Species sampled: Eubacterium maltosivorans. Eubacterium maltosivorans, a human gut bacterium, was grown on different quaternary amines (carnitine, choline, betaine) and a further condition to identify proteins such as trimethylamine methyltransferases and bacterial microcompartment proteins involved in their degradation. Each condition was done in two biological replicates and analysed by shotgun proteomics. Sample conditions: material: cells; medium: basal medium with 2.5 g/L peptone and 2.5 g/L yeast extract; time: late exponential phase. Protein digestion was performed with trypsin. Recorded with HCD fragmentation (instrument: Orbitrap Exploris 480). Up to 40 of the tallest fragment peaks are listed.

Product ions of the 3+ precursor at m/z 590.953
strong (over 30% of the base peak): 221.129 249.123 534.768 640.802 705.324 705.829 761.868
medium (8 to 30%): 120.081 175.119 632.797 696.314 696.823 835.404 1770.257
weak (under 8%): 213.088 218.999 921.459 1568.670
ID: TFIEPDFAEFNRER
P(correct): 99%
Modified residues: none
Chemical formula: C80H115N21O25
Calculated mass: 1769.8373 Da
Protein: 2,3-bisphosphoglycerate-independent phosphoglycerate mutase (gpmI, A0A4P9CB31)
Residues: 268-281
Organism: Eubacterium maltosivorans
Order taken from the database: P5-D6, A8-E13
Peaks accounted for: imm. F 120.081, y_1+ 175.119, PD internal 213.088, a_2+ 221.129, b_2+ 249.123, y_8++ 534.768, y_10++ 640.802, y_11-H2O++ 696.314, y_11-NH3++ 696.823, y_11++ 705.324, y_11++ isotope 705.829, y_12++ 761.868, y_13++ 835.404, y_7+ 921.459